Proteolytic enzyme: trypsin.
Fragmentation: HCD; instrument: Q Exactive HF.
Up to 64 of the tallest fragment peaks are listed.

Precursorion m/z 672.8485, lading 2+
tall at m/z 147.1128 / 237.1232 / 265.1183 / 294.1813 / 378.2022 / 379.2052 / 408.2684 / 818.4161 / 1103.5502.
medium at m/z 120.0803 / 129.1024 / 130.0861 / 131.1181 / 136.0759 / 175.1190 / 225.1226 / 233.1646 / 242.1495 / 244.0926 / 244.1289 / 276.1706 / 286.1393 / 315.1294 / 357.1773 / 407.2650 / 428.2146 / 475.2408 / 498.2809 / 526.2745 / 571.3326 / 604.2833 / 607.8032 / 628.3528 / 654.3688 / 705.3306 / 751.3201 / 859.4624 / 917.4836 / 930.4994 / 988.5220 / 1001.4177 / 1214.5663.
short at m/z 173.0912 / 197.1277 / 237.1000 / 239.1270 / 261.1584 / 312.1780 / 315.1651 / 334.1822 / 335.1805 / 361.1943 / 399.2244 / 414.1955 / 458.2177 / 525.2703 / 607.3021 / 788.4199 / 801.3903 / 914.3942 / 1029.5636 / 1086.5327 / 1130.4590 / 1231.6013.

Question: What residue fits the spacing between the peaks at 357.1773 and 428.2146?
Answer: The distance between the peaks is 71.0373, which fits the residue mass of alanine (A), 71.0371.

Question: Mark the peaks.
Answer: 136.0759 = imm(Y) | 175.1190 = y1+ | 225.1226 = b2-NH3+ | 242.1495 = b2+ | 286.1393 = internal DAV | 312.1780 = y2+ | 315.1294 = internal QDA | 357.1773 = b3+ | 399.2244 = internal DAVL | 414.1955 = internal QDAV | 428.2146 = b4+ | 458.2177 = y3-NH3+ | 475.2408 = y3+ | 604.2833 = y4+ | 607.3021 = y10-H2O++ | 607.8032 = y10-H2O++ M+1 | 705.3306 = y5+ | 801.3903 = y6-NH3+ | 818.4161 = y6+ | 917.4836 = y7+ | 988.5220 = y8+ | 1103.5502 = y9+ | 1231.6013 = y10+

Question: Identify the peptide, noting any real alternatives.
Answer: IQDAVLTEYHR (confidence 0.99)

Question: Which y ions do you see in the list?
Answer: y1, y2, y3, y4, y5, y6, y7, y8, y9 and y10.

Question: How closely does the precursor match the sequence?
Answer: m/z (calc) = 672.8490; error = -0.7 ppm.

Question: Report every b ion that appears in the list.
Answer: b2, b3 and b4.

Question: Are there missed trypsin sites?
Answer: No missed cleavages.